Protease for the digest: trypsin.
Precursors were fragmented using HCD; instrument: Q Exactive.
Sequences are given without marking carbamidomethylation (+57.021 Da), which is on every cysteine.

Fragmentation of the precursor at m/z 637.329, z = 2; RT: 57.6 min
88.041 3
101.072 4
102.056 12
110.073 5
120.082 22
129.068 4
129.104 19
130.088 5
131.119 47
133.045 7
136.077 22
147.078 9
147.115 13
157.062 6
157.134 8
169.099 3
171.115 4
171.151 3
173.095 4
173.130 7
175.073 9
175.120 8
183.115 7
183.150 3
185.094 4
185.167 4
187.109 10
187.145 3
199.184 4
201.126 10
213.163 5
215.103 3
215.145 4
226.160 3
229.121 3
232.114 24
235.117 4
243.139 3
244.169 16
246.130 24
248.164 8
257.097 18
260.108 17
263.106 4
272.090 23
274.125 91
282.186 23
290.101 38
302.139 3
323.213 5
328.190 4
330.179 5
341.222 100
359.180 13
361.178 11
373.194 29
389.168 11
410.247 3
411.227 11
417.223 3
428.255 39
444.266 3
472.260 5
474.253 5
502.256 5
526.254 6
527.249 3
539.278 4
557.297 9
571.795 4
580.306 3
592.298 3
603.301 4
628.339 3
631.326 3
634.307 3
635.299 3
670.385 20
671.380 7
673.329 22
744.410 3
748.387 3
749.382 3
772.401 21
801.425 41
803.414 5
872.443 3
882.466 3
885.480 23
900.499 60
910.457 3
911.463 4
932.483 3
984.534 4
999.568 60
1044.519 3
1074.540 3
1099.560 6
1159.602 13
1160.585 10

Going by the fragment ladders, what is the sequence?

Taking the precursor at m/z 637.329 with its charge of 2+, we get a neutral mass of 1272.643 Da.

y series, reading in from the C-terminus, initial value water plus a proton (19.018):
y1 147.115: +128.097 = K
y2 248.164: +101.049 = T
y3 411.227: +163.063 = Y
y4 526.254: +115.027 = D
y5 673.329: +147.075 = F
y6 772.401: +99.072 = V
y7 885.480: +113.079 = L/I
y8 984.534: +99.054 = V
y9 1099.560: +115.026 = D
Subtract the last y ion from the whole peptide (MH+): 174.09 = unidentified residues

b ions read from the N-terminal end; the starting point is a proton (1.007):
b2 175.073: +174.066 = tentatively S + S
b3 290.101: +115.028 = D
b4 389.168: +99.067 = V
b5 502.256: +113.088 = L/I
b7 748.387: +246.131 = maybe F + V; order not shown

The steps fix {174.066}DVLVFDYTK, where a mass stands for residues that they leave open. Each L may be isoleucine.

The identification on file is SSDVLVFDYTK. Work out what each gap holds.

174.066 = SS (calculated 174.064)
Peptide mass: 1272.624 Da (calculated).

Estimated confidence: 99%
Assignments: y1 (147.115), y2 (248.164), y3 (411.227), y4 (526.254), y5 (673.329), y6 (772.401), y7 (885.480), y8 (984.534), y9 (1099.560), b2 (175.073), b3 (290.101), b4 (389.168), b5 (502.256), b7 (748.387), y1-H2O (129.104), y1-NH3 (130.088), b2-H2O (157.062), b3-H2O (272.090), a2 (147.078), a4 (361.178), internal SDV (302.139), internal DVL (328.190), immonium D (88.041), immonium F (120.082), immonium Y (136.077)